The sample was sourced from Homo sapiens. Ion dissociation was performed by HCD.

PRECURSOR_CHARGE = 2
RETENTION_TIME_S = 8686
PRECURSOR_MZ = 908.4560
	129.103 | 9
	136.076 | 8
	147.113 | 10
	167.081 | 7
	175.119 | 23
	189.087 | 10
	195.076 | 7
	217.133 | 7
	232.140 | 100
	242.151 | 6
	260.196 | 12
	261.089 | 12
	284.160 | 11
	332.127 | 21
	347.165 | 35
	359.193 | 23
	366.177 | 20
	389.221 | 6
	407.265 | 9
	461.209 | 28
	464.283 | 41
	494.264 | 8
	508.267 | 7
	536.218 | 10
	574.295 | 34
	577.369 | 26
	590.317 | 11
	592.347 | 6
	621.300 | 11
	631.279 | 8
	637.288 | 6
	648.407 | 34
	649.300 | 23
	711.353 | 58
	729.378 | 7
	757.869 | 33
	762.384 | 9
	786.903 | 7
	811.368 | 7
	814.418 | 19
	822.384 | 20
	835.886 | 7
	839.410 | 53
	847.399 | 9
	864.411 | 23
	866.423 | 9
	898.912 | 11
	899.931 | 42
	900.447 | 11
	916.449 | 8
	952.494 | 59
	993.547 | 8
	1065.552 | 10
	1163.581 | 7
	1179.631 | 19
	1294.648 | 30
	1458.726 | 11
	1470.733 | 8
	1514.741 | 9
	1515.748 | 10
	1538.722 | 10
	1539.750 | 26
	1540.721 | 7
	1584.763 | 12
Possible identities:
- STIGYDNIIQHLNN[+0.9840]GR (confident, 99%)
Precursor mass error: +3.5 ppm
Organism: Homo sapiens
Observed mass: 1814.897 Da
Order not fixed by the main ion series: S1-T2, N7-I8
Fragment annotation: 136.076 imm Y | 175.119 y1 | 189.087 b2 | 232.140 y2 | 242.151 internal-IQ | 284.160 b3-H2O | 347.165 y3 | 359.193 b4 | 461.209 y4 | 574.295 y5 | 590.317 y10(2+) | 637.288 b6 | 711.353 y6 | 757.869 y13(2+) | 814.418 y14(2+) | 822.384 y7-NH3 | 839.410 y7 | 864.411 b8 | 899.931 parent-NH3(2+) | 952.494 y8 | 1179.631 y10 | 1294.648 y11 | 1514.741 y13 | 1515.748 y13 M+1 | 1584.763 b14